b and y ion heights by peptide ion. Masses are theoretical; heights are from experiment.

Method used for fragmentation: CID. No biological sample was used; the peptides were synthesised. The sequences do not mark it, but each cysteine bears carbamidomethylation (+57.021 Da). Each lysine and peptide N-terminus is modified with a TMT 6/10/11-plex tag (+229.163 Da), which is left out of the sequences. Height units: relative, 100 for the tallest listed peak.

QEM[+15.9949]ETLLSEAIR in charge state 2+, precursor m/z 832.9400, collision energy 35
487.271, 1 = b2
688.399, 1 = y6
801.483, 100 = y7
977.481, 1 = b6

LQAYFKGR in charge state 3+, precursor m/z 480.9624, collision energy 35
175.119, 16 = y1
232.140, 4 = y2
295.203, 3 = y3²⁺
343.254, 22 = b1
368.737, 15 = y4²⁺
450.269, 17 = y5²⁺
471.313, 53 = b2
485.787, 2 = y6²⁺
542.350, 70 = b3
549.817, 43 = y7²⁺
589.398, 20 = y3
605.373, 100 = b6²⁺
633.884, 79 = b7²⁺
705.413, 30 = b4
736.467, 5 = y4
852.482, 3 = b5
899.530, 2 = y5
1098.626, 1 = y7

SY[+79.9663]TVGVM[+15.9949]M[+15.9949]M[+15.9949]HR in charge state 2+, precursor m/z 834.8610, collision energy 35
312.178, 2 = y2
317.202, 2 = b1
377.146, 2 = y5²⁺
455.191, 1 = y7²⁺
459.213, 2 = y3
504.725, 2 = y8²⁺
560.232, 3 = b2
606.249, 5 = y4
661.280, 6 = b3
747.805, 4 = b10²⁺
753.284, 13 = y5
760.348, 13 = b4
817.369, 100 = b5
852.352, 1 = y6
909.374, 10 = y7
916.438, 15 = b6
1008.442, 4 = y8
1063.473, 3 = b7
1109.490, 3 = y9
1210.509, 2 = b8
1352.520, 1 = y10
1357.544, 1 = b9
1494.603, 6 = b10